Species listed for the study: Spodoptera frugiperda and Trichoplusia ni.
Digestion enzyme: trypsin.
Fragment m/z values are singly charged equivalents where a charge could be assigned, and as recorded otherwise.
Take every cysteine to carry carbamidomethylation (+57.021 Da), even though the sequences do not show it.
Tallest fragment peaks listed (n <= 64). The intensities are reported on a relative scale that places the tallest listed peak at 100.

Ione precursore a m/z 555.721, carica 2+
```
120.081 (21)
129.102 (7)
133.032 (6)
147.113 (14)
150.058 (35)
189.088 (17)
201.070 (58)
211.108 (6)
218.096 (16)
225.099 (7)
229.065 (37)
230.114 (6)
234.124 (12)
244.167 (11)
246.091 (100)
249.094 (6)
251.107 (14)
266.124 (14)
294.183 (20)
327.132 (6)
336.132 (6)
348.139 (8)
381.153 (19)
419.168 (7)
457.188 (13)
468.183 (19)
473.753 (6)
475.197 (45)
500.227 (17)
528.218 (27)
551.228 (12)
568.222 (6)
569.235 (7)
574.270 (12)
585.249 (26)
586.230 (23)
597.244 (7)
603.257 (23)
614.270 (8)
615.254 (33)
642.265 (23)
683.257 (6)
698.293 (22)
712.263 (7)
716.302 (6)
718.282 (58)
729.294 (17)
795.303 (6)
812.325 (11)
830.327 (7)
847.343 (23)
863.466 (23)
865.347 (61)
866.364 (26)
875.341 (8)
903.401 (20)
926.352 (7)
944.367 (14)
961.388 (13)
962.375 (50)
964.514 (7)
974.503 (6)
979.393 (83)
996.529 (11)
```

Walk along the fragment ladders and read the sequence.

The neutral mass calculated from the precursor m/z 555.721 and charge 2+ is 1109.427 Da.

y series from the C-terminal end, starting value H2O + H+ (19.018):
y1 150.058: +131.040 = M
y2 251.107: +101.049 = T
y4 475.197: +224.090 = a mass that would fit H + S
y5 603.257: +128.060 = Q
y6 718.282: +115.025 = D
y7 865.347: +147.065 = F
y8 979.393: +114.046 = N
End of the y ladder to MH+: 131.04 = M

Take a proton (1.007) as the start and read the b series from the N-terminus:
b2 246.091: +245.084 = a mass that would fit M + N
b ion 961.388: +715.297 = an unassigned stretch
Beyond the last b ion, up to the whole peptide (MH+, less water): 131.04 = M

The steps fix MNFDQ<gap 224.090>TM, where a mass stands for residues that they leave open.

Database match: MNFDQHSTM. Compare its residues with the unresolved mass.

224.090 = HS (calculated 224.091)
Its calculated mass is 1109.427 Da, and the precursor gives 1109.427.

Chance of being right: 99%
Annotated peaks:
150.058  y(1)+
251.107  y(2)+
475.197  y(4)+
603.257  y(5)+
718.282  y(6)+
865.347  y(7)+
979.393  y(8)+
246.091  b(2)+
961.388  b(8)+
457.188  y(4)-H2O+
585.249  y(5)-H2O+
586.230  y(5)-NH3+
847.343  y(7)-H2O+
962.375  y(8)-NH3+
229.065  b(2)-NH3+
944.367  b(8)-NH3+
218.096  a(2)+
189.088  internal ST
225.099  internal HS
266.124  internal QH
381.153  internal DQH
468.183  internal DQHS
528.218  internal FDQH
120.081  imm F